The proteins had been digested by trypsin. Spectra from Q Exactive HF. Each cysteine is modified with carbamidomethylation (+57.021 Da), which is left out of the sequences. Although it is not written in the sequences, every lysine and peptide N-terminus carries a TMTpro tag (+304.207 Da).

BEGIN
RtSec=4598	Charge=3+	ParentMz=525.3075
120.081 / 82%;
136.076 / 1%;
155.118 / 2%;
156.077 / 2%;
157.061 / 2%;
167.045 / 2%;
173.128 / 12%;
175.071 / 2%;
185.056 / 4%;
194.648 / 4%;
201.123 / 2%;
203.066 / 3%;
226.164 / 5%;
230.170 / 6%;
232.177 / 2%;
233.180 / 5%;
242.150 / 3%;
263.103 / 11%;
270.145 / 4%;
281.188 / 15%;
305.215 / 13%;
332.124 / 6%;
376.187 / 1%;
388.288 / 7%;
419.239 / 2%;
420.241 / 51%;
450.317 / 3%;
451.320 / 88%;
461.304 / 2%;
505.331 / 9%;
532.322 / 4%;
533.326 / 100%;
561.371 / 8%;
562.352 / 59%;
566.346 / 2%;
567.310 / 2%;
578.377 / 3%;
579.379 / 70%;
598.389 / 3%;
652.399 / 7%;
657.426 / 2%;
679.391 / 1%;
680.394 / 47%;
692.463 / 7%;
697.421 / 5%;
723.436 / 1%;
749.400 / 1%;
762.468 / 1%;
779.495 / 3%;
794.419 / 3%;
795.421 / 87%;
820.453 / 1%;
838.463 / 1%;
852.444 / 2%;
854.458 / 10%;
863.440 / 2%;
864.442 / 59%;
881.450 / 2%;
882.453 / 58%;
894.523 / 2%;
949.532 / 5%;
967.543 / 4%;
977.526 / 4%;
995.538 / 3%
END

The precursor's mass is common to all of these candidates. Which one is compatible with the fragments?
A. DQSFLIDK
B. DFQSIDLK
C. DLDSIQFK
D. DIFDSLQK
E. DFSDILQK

Option D: DIFDSLQK. b and y ions that find a matching peak: 4 for A, 4 for B, 5 for C, 12 for D and 8 for E.

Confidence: firm, 99%
Identified fragments: 533.326 b2, 451.320 y1, 795.421 b4, 120.081 Imm-F, 579.379 y2, 864.442 b5-H2O, 562.352 y2-NH3, 882.453 b5, 420.241 b1, 680.394 b3, 305.215 cleaved tag, 173.128 int(SL-CO), 263.103 int(FD), 854.458 a5, 505.331 a2, 561.371 y2-H2O, 692.463 y3, 652.399 a3, 226.164 y1++, 185.056 int(DS-H2O), 977.526 b6-H2O, 967.543 a6, 995.538 b6, 779.495 y4, 242.150 int(LQ), 203.066 int(DS), 201.123 int(SL), 175.071 int(DS-CO), 894.523 y5, 376.187 int(IFD), 762.468 y4-NH3